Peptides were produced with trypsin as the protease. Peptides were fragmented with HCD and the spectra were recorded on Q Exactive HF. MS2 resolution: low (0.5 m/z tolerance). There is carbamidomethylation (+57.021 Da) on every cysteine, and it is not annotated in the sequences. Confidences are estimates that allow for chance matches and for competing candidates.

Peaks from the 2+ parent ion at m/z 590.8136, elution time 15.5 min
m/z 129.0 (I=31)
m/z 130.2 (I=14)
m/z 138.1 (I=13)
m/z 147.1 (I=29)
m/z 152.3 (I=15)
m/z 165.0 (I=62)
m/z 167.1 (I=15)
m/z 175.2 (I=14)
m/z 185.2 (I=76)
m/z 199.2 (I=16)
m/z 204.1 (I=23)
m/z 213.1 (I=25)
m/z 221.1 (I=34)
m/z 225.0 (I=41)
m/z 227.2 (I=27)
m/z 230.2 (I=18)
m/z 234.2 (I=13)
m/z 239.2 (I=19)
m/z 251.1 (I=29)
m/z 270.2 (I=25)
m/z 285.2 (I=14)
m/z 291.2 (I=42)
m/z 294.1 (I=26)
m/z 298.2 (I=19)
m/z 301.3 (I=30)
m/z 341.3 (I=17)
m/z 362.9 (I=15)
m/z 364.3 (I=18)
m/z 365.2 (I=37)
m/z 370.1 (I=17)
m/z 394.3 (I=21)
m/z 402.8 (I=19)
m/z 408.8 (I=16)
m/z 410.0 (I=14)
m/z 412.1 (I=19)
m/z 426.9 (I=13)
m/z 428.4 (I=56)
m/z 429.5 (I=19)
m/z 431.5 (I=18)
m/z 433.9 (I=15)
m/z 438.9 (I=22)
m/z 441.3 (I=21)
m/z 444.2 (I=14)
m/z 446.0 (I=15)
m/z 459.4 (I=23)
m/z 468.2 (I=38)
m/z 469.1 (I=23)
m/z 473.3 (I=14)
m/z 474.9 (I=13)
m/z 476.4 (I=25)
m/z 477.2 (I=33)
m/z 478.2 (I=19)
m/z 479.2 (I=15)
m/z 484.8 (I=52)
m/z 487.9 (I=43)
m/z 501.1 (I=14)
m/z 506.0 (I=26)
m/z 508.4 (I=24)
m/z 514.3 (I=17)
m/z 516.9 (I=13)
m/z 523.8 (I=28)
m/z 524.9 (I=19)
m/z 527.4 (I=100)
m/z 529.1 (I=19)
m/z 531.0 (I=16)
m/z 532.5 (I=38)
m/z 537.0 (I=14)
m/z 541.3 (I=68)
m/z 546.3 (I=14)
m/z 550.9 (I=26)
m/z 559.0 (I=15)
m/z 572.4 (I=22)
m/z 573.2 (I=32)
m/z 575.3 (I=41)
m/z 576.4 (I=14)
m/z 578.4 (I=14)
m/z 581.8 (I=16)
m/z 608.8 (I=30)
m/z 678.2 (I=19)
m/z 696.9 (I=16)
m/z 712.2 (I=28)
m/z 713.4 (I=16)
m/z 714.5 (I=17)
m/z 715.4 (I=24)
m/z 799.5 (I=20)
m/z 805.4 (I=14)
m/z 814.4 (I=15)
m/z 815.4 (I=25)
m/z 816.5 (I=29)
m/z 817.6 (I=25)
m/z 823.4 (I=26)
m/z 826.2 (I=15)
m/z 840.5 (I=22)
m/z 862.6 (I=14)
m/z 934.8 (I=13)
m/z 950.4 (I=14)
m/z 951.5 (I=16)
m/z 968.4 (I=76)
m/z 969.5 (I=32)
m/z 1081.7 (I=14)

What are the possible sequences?
VLGAQHFHSGK [very high]

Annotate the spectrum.
mz,ion
129.0,y1-H2O
147.1,y1
185.2,a2
204.1,y2
213.1,b2
270.2,b3
291.2,y3
341.3,b4
428.4,y4
429.5,y4 M+1
484.8,y9++
541.3,y10++
575.3,y5
576.4,y5 M+1
581.8,precursor-H2O++
712.2,y6
840.5,y7
968.4,y9
969.5,y9 M+1
1081.7,y10

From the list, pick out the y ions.
y1, y2, y3, y4, y5, y6, y7, y9 and y10.

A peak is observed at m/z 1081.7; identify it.
Ion: y10. m/z: 1081.7. Corresponds to the last 10 residues (LGAQHFHSGK), charge 1+.

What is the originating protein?
E3 ubiquitin-protein ligase TRIM21 (TRIM21, P19474), residues 331 to 341.